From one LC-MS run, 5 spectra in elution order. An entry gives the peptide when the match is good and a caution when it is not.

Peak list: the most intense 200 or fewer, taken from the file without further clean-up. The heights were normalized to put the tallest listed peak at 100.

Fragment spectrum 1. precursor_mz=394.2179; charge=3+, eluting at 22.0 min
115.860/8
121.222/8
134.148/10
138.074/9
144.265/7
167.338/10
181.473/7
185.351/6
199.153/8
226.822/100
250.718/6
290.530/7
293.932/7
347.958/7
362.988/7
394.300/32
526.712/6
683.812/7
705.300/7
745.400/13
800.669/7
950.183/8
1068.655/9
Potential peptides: no reliable match

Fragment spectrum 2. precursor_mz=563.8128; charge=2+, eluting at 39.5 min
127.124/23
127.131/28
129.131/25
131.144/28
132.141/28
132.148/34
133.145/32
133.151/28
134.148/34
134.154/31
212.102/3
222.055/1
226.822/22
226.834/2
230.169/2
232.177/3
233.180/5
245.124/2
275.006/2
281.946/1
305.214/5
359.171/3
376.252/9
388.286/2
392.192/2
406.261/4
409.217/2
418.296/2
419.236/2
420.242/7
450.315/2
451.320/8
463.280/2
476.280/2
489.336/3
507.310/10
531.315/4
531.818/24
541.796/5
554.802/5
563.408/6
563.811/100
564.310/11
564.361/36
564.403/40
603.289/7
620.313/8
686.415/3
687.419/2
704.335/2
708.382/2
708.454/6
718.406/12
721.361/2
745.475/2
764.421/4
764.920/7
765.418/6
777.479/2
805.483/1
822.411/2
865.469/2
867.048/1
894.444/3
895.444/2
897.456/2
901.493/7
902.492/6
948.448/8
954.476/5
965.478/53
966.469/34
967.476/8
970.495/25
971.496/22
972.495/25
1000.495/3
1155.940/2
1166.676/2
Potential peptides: {"(+304.21)-TTPNFSR": 0.55}
Fragment ions:
409.217  y3
620.313  y5
721.361  y6
406.261  b1
507.310  b2
718.406  b4
865.469  b5
245.124  y2-NH3
392.192  y3-NH3
603.289  y5-NH3
704.335  y6-NH3
554.802  parent-H2O++
563.811  parent++
305.214  tag ion
127.124  tag reporter
127.131  tag reporter
129.131  tag reporter
131.144  tag reporter
132.141  tag reporter
132.148  tag reporter
133.145  tag reporter
133.151  tag reporter
134.148  tag reporter
134.154  tag reporter
564.310  parent++ iso1

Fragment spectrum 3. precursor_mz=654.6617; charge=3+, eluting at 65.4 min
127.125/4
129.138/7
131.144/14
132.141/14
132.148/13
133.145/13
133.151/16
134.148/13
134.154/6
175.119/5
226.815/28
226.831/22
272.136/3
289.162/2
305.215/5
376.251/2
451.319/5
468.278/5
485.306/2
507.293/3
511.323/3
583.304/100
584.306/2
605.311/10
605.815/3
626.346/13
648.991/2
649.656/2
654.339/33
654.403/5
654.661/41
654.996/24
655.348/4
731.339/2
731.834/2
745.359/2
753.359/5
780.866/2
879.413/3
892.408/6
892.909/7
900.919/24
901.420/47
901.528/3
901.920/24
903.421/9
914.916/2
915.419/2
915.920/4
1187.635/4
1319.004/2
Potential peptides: unidentified

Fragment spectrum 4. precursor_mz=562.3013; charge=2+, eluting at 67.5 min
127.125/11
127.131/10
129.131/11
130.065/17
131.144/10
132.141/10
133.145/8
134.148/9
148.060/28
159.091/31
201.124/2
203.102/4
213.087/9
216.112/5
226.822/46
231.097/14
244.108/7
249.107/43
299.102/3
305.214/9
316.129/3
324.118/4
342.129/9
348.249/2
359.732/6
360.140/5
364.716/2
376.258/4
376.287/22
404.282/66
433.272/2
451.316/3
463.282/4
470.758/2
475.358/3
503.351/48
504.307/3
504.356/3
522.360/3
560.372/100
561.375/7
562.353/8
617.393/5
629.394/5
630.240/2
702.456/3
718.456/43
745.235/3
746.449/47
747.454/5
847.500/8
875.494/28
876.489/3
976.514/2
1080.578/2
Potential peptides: {"(+304.21)-VVGWETE": 0.90}
Modified residues: a TMTpro tag on the N-terminus | Calculated monoisotopic mass: 1122.5882 Da | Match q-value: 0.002 | Residues the ladder does not order: none
Fragment ions:
148.060  y1
249.107  y2
404.282  b1
503.351  b2
560.372  b3
746.449  b4
875.494  b5
231.097  y2-H2O
360.140  y3-H2O
376.287  a1
475.358  a2
718.456  a4
847.500  a5
216.112  int(GW-CO)
244.108  int(GW)
316.129  int(WE)
159.091  Imm-W
305.214  tag ion
127.125  tag reporter
127.131  tag reporter
129.131  tag reporter
131.144  tag reporter
132.141  tag reporter
133.145  tag reporter
134.148  tag reporter
504.356  b2 iso1
561.375  b3 iso1
747.454  b4 iso1

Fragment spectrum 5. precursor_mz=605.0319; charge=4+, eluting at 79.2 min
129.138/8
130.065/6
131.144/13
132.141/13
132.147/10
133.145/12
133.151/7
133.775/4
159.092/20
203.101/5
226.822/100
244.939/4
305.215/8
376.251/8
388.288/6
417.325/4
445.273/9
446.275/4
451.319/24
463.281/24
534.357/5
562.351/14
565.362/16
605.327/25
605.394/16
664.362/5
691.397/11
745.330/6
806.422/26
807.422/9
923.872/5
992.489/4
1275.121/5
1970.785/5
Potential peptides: unassigned

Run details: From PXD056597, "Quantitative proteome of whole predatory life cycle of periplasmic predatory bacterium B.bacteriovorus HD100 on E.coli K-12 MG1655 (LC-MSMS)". Taxon: Bdellovibrio bacteriovorus HD100. Proteins were digested with trypsin. Acquisition was done on Orbitrap Fusion Lumos.